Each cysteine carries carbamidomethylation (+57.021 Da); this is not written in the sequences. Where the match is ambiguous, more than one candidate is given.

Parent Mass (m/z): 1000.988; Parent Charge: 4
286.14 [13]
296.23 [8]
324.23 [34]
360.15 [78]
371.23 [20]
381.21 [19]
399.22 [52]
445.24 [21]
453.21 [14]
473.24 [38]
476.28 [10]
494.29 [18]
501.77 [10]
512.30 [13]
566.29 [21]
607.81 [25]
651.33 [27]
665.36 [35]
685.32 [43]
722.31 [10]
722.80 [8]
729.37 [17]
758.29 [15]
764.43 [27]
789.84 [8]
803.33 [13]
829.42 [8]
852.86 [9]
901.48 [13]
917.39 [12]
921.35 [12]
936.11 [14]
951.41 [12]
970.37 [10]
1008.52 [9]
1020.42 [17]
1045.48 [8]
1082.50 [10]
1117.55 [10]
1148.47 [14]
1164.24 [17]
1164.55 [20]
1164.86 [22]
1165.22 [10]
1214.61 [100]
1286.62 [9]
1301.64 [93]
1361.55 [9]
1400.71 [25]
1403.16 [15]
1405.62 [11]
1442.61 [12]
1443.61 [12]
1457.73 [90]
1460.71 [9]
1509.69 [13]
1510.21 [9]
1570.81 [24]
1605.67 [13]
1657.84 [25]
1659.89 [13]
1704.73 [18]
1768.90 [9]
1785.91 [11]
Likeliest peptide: STPLIPFDLPDPHCFTDYVQSLGVSPDTHVVLYDR
Confidence: 99%
Could also be: nothing close
Modified residues: only the fixed ones | Explained intensity: 70% | Backbone bonds with an ion: 19 of 34 | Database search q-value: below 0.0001 | Source protein: TST (MEDL_46902, A0A8S3TKD5) | Species: Mytilus edulis | Observed mass: 3999.923 Da | Stretches of unproven order: S1-P3, P6-F7, D8-D11, P12-V19, Y33-R35
Fragment assignments: b3 at 286.14; int. PLI at 324.23; int. PFD at 360.15; a4 at 371.23; b4-H2O at 381.21; b4 at 399.22; y3 at 453.21; int. IPFD at 473.24; b5-H2O at 494.29; y8^2 at 501.77; b5 at 512.30; y4 at 566.29; y10^2 at 607.81; y11^2 at 651.33; y5 at 665.36; int. PFDLPD at 685.32; y13^2 at 729.37; int. PHCFTD at 758.29; y6 at 764.43; y7 at 901.48; y28^3 at 1082.50; y9 at 1117.55; y10 at 1214.61; y11 at 1301.64; y12 at 1400.71; y24^2 at 1403.16; y13 at 1457.73; y14 at 1570.81; y15 at 1657.84; y16-NH3 at 1768.90; y16 at 1785.91

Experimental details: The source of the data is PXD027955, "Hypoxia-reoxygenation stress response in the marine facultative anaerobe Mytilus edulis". Sample origin: Mytilus edulis. Sample conditions: material: digestive gland mitochondria; extract: phosphoprotein enrichment; treatment: normoxic control. Peptides were generated by digestion with trypsin. Note that the instrument was Q Exactive.